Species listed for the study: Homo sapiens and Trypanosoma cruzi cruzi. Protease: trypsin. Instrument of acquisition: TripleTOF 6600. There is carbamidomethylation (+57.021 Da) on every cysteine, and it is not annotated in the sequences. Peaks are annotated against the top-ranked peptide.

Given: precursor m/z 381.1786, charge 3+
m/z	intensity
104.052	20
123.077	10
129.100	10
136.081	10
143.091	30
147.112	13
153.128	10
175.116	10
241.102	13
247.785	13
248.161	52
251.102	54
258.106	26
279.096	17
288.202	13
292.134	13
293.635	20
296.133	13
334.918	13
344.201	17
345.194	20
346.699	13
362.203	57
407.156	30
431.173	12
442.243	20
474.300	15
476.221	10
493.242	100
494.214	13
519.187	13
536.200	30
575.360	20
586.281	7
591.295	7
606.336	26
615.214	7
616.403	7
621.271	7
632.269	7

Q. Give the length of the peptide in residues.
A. 9 residues long.

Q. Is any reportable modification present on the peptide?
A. No, there is none to report.

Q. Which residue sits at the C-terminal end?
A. K = lysine.

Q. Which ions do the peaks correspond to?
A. 104.052 -> imm(M), 147.112 -> y1, 248.161 -> y2, 251.102 -> a2, 258.106 -> internal-QE, 279.096 -> b2, 362.203 -> y3, 407.156 -> b3, 476.221 -> y4-NH3, 493.242 -> y4, 536.200 -> b4, 606.336 -> y5

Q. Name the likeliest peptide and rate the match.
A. DYQELMNTK - 0.99

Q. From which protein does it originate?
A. Keratin, type II cytoskeletal 1 (KRT1, P04264, Homo sapiens), residues 464 to 472.